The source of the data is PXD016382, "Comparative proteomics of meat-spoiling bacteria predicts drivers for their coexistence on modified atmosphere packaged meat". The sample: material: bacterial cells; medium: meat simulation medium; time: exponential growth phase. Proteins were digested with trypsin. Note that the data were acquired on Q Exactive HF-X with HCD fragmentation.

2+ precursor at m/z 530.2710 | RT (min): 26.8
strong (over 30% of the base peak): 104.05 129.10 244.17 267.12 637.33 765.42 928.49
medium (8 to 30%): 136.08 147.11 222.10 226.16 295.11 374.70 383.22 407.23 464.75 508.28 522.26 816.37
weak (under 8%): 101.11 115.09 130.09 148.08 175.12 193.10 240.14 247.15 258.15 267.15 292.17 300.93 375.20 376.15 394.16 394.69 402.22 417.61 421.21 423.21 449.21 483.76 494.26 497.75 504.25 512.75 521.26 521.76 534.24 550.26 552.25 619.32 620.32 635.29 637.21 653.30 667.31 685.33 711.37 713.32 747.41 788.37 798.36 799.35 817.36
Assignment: MYKETYPK
Assignment confidence: confident
Chemical formula: C49H74N10O14S
Matched intensity: 86%
Bond coverage: 7 of 7
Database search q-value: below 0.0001
Protein match: Glycoside hydrolase family 1 protein (KIJ07_00780, A0ABS7V1M9)
Protein positions: 1-8
Assigned peaks: immonium K 101.11, immonium M 104.05, y1-H2O 129.10, y1-NH3 130.09, immonium Y 136.08, y1 147.11, y2-H2O 226.16, int KE-H2O 240.14, y2 244.17, int KE 258.15, a2 267.12, int YK 292.17, b2 295.11, y6-NH3 2+ 374.70, y6 2+ 383.22, y3 407.23, int YKE 421.21, b3 423.21, y7 2+ 464.75, y4 508.28, parent-H2O 2+ 521.26, parent-NH3 2+ 521.76, int YKET 522.26, b4-H2O 534.24, b4 552.25, y5-H2O 619.32, b5-H2O 635.29, y5 637.33, b5 653.30, y6 765.42, a6 788.37, b6-H2O 798.36, b6-NH3 799.35, b6 816.37, y7 928.49